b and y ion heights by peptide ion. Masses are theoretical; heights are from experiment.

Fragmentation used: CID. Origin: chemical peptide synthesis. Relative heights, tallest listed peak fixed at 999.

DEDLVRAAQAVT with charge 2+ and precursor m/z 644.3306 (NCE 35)
[219.134] 5 y2+
[245.077] 3 b2+
[290.171] 8 y3+
[360.104] 6 b3+
[400.201] 5 b7++
[408.240] 1 y8++
[418.230] 22 y4+
[435.719] 1 b8++
[464.782] 1 y9++
[473.188] 7 b4+
[489.267] 3 y5+
[499.749] 21 b9++
[535.267] 542 b10++
[560.304] 5 y6+
[572.256] 21 b5+
[584.801] 999 b11++
[716.405] 25 y7+
[728.357] 15 b6+
[799.394] 9 b7+
[815.473] 9 y8+
[870.432] 54 b8+
[928.557] 2 y9+
[998.490] 56 b9+
[1043.584] 2 y10+
[1069.527] 93 b10+
[1168.596] 4 b11+

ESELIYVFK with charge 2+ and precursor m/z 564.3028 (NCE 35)
[217.082] 6 b2+
[294.181] 70 y2+
[335.202] 2 y5++
[346.124] 9 b3+
[391.744] 4 y6++
[393.250] 102 y3+
[456.265] 8 y7++
[459.209] 21 b4+
[499.781] 8 y8++
[556.313] 999 y4+
[572.293] 8 b5+
[669.397] 281 y5+
[735.356] 7 b6+
[782.481] 79 y6+
[834.424] 14 b7+
[911.524] 32 y7+
[981.493] 8 b8+
[998.556] 3 y8+

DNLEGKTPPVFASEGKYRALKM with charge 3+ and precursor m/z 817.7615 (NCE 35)
[230.077] 22 b2+
[278.153] 46 y2+
[329.164] 1 b6++
[343.161] 82 b3+
[391.223] 22 y6++
[391.237] 22 y3+
[428.214] 28 b8++
[455.271] 58 y7++
[462.274] 17 y4+
[472.204] 69 b4+
[476.740] 15 b9++
[483.781] 79 y8++
[526.275] 15 b10++
[529.225] 65 b5+
[548.303] 16 y9++
[591.819] 29 y10++
[599.809] 32 b11++
[618.376] 57 y5+
[627.337] 59 y11++
[635.327] 34 b12++
[657.320] 57 b6+
[678.843] 21 b13++
[700.871] 31 y12++
[743.365] 115 b14++
[750.406] 26 y13++
[758.368] 195 b7+
[781.439] 186 y6+
[798.932] 32 y14++
[835.923] 14 b16++
[847.458] 999 y15++
[855.421] 11 b8+
[897.982] 871 y16++
[909.534] 69 y7+
[917.455] 56 b17++
[952.473] 16 b9+
[962.030] 24 y17++
[966.555] 167 y8+
[990.540] 901 y18++
[995.505] 63 b18++
[1031.024] 62 b19++
[1051.542] 67 b10+
[1095.598] 45 y9+
[1111.604] 56 y20++
[1151.613] 17 b21++
[1168.625] 4 y21++
[1182.630] 78 y10+
[1198.610] 19 b11+
[1253.667] 46 y11+
[1269.647] 23 b12+
[1356.679] 7 b13+
[1400.735] 21 y12+
[1485.722] 15 b14+
[1499.804] 4 y13+
[1542.743] 3 b15+
[1596.857] 8 y14+
[1670.838] 1 b16+
[1693.909] 10 y15+
[1833.902] 1 b17+

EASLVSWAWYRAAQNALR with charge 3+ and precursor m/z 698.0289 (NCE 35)
[201.087] 2 b2+
[237.145] 1 y4++
[288.119] 5 b3+
[288.203] 5 y2+
[301.174] 2 y5++
[336.693] 2 y6++
[359.240] 3 y3+
[372.212] 3 y7++
[401.203] 8 b4+
[450.262] 29 y8++
[473.283] 10 y4+
[500.271] 13 b5+
[531.794] 34 y9++
[587.304] 6 b6+
[601.342] 24 y5+
[624.833] 59 y10++
[660.352] 142 y11++
[672.379] 21 y6+
[675.336] 25 b11++
[710.854] 10 b12++
[743.416] 30 y7+
[746.373] 6 b13++
[753.392] 152 y12++
[773.383] 4 b7+
[796.908] 999 y13++
[810.402] 3 b14++
[844.420] 8 b8+
[846.442] 375 y14++
[867.423] 7 b15++
[899.517] 3 y8+
[902.942] 24 b16++
[902.984] 24 y15++
[946.500] 121 y16++
[959.484] 2 b17++
[982.018] 8 y17++
[1030.499] 2 b9+
[1062.580] 1 y9+
[1193.563] 2 b10+
[1248.660] 2 y10+
[1420.701] 1 b12+
[1491.738] 1 b13+

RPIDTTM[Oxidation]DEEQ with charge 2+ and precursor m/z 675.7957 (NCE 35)
[254.161] 28 b2+
[276.119] 35 y2+
[292.164] 1 b5++
[367.245] 91 b3+
[405.162] 14 y3+
[416.205] 6 b7++
[473.719] 48 b8++
[482.272] 84 b4+
[520.189] 65 y4+
[538.240] 132 b9++
[583.320] 70 b5+
[602.761] 999 b10++
[667.224] 695 y5+
[684.367] 51 b6+
[768.272] 41 y6+
[831.403] 191 b7+
[869.319] 55 y7+
[946.430] 141 b8+
[984.346] 50 y8+
[1075.472] 367 b9+
[1097.430] 25 y9+
[1194.483] 1 y10+
[1204.515] 569 b10+

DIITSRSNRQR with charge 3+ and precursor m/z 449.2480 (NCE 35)
[152.092] 1 y2++
[175.119] 59 y1+
[229.118] 18 b2+
[230.143] 5 y3++
[287.164] 1 y4++
[303.178] 14 y2+
[330.680] 11 y5++
[342.202] 6 b3+
[343.695] 50 b6++
[387.211] 17 b7++
[408.731] 14 y6++
[443.250] 999 b4+
[452.247] 3 y7++
[459.279] 13 y3+
[502.771] 101 y8++
[522.283] 18 b9++
[530.282] 27 b5+
[559.313] 210 y9++
[573.322] 42 y4+
[586.313] 149 b10++
[615.855] 7 y10++
[660.354] 5 y5+
[686.383] 2 b6+
[773.415] 1 b7+
[887.458] 1 b8+
[903.487] 1 y7+
[1004.534] 1 y8+

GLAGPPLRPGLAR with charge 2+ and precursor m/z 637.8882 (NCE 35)
[242.150] 95 b3+
[246.156] 187 y2+
[299.171] 124 b4+
[335.211] 27 y6++
[359.240] 107 y3+
[396.224] 64 b5+
[416.262] 50 y4+
[430.261] 92 b9++
[440.280] 55 y8++
[458.772] 186 b10++
[488.806] 550 y9++
[493.277] 132 b6+
[513.314] 999 y5+
[515.314] 106 b11++
[517.317] 415 y10++
[552.835] 561 y11++
[606.361] 643 b7+
[609.378] 904 y12++
[669.415] 63 y6+
[762.462] 505 b8+
[782.500] 29 y7+
[859.515] 356 b9+
[879.552] 46 y8+
[916.536] 215 b10+
[976.605] 53 y9+
[1029.620] 141 b11+
[1033.626] 60 y10+
[1100.657] 842 b12+
[1104.664] 156 y11+

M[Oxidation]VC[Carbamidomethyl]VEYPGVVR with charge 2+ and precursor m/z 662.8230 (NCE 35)
[247.111] 157 b2+
[264.169] 4 y5++
[274.187] 100 y2+
[345.700] 4 y6++
[373.256] 11 y3+
[407.142] 333 b3+
[410.222] 31 y7++
[430.277] 51 y4+
[459.756] 6 y8++
[506.210] 251 b4+
[527.330] 964 y5+
[539.771] 185 y9++
[589.305] 16 y10++
[635.253] 382 b5+
[690.393] 686 y6+
[798.316] 457 b6+
[819.436] 999 y7+
[895.369] 18 b7+
[918.504] 542 y8+
[952.390] 14 b8+
[1051.459] 160 b9+
[1078.535] 927 y9+
[1150.527] 84 b10+
[1177.603] 48 y10+

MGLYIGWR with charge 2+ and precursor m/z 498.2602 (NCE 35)
[175.119] 40 y1+
[189.069] 204 b2+
[302.153] 463 b3+
[361.198] 117 y2+
[404.229] 147 y6++
[418.220] 938 y3+
[432.740] 30 y7++
[465.217] 398 b4+
[531.304] 848 y4+
[578.301] 408 b5+
[635.322] 64 b6+
[694.367] 999 y5+
[807.451] 254 y6+
[821.401] 66 b7+
[864.473] 404 y7+

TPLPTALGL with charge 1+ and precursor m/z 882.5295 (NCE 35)
[302.207] 8 y3+
[312.192] 37 b3+
[373.245] 17 y4+
[409.245] 37 b4+
[474.292] 18 y5+
[510.292] 55 b5+
[571.345] 999 y6+
[581.329] 228 b6+
[684.429] 253 y7+
[694.413] 487 b7+
[751.435] 107 b8+
[781.482] 40 y8+

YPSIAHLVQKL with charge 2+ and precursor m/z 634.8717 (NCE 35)
[260.197] 220 y2+
[261.123] 97 b2+
[335.171] 9 b6++
[348.155] 57 b3+
[369.237] 60 y6++
[388.255] 73 y3+
[404.756] 15 y7++
[441.248] 60 b8++
[461.239] 56 b4+
[461.298] 56 y8++
[487.324] 285 y4+
[504.814] 337 y9++
[505.277] 142 b9++
[532.277] 81 b5+
[553.340] 719 y10++
[569.324] 999 b10++
[600.408] 242 y5+
[669.336] 128 b6+
[737.467] 270 y6+
[782.420] 231 b7+
[808.504] 350 y7+
[881.488] 424 b8+
[921.588] 91 y8+
[1008.620] 273 y9+
[1009.547] 783 b9+
[1105.673] 25 y10+
[1137.641] 18 b10+